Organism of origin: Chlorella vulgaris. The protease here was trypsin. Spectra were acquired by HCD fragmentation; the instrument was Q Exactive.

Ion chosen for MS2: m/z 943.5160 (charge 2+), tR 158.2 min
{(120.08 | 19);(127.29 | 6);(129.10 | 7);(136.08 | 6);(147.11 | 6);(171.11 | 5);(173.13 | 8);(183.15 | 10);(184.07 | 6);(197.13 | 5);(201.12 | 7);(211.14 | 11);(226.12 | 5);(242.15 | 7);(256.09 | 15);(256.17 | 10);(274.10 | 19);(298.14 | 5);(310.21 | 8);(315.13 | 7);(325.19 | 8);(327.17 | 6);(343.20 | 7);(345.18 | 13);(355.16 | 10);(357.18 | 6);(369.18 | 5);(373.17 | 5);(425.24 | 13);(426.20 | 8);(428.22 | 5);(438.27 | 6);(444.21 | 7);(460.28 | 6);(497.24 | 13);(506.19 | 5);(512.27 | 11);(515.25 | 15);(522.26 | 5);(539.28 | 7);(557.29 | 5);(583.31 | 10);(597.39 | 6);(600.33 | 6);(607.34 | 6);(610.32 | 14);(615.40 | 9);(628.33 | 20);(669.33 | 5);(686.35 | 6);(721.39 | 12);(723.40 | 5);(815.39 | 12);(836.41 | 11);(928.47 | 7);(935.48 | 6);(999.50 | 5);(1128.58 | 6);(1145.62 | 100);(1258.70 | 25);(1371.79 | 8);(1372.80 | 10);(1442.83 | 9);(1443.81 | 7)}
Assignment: GDTVAALLPLVDNFELAK 99%
Chemical formula: C86H140N20O27 | Error: -1.2 ppm | Bonds covered: 12 of 17 | Protein: GrpE protein homolog (D9Q98_001737, A0A9D4TVI4) | Location: 149-166 | Taxon: Chlorella vulgaris | Neutral mass: 1885.017 Da | Residues the ladder does not order: G1-T3, P9-L10, E15-A17
Explained peaks:
{(120.08 | 19) imm. F;(127.29 | 6) unknown;(129.10 | 7) y1-H2O;(136.08 | 6) unknown;(147.11 | 6) y1;(171.11 | 5) internal VA;(173.13 | 8) unknown;(183.15 | 10) internal LP-CO;(184.07 | 6) unknown;(197.13 | 5) unknown;(201.12 | 7) y2-NH3;(211.14 | 11) internal LP;(226.12 | 5) unknown;(242.15 | 7) internal VAA;(256.09 | 15) b3-H2O;(256.17 | 10) internal AAL;(274.10 | 19) b3;(298.14 | 5) unknown;(310.21 | 8) internal PLV;(315.13 | 7) unknown;(325.19 | 8) unknown;(327.17 | 6) unknown;(343.20 | 7) internal TVAA;(345.18 | 13) unknown;(355.16 | 10) b4-H2O;(357.18 | 6) unknown;(369.18 | 5) unknown;(373.17 | 5) b4;(425.24 | 13) internal PLVD;(426.20 | 8) b5-H2O;(428.22 | 5) unknown;(438.27 | 6) unknown;(444.21 | 7) b5;(460.28 | 6) y4;(497.24 | 13) b6-H2O;(506.19 | 5) internal DNFE;(512.27 | 11) unknown;(515.25 | 15) b6;(522.26 | 5) unknown;(539.28 | 7) internal PLVDN;(557.29 | 5) unknown;(583.31 | 10) unknown;(597.39 | 6) unknown;(600.33 | 6) a7;(607.34 | 6) y5;(610.32 | 14) b7-H2O;(615.40 | 9) unknown;(628.33 | 20) b7;(669.33 | 5) unknown;(686.35 | 6) internal PLVDNF;(721.39 | 12) y6;(723.40 | 5) b8-H2O;(815.39 | 12) unknown;(836.41 | 11) y7;(928.47 | 7) unknown;(935.48 | 6) y8;(999.50 | 5) unknown;(1128.58 | 6) y10-NH3;(1145.62 | 100) y10;(1258.70 | 25) y11;(1371.79 | 8) y12;(1372.80 | 10) y12 M+1;(1442.83 | 9) y13;(1443.81 | 7) unknown}